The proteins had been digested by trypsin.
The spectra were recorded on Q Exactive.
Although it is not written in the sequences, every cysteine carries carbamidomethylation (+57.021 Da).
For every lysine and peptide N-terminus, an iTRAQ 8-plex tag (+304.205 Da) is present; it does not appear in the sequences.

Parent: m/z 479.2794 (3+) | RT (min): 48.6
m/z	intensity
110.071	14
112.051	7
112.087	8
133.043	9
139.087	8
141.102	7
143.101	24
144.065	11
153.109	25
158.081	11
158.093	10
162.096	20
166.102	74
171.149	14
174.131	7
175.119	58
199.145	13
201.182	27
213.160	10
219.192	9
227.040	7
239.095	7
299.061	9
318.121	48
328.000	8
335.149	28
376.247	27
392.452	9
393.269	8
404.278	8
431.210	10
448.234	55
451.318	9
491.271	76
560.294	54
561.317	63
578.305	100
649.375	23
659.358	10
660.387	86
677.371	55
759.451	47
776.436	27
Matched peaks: 175.119 y1, 335.149 y2, 448.234 y3, 561.317 y4, 660.387 y5, 759.451 y6, 376.247 b1, 491.271 b2, 578.305 b3, 677.371 b4, 776.436 b5, 158.093 y1-NH3, 318.121 y2-NH3, 431.210 y3-NH3, 560.294 b3-H2O, 659.358 b4-H2O, 649.375 a4, 171.149 internal VV-CO, 199.145 internal VV, 213.160 internal VL, 112.087 imm(R-NH3), 133.043 imm(C(cam))
Match: ADSVVVLLCR (99%)
Monoisotopic mass: 1434.8171 Da
Mass error: -0.5 ppm
Intensity explained: 73%
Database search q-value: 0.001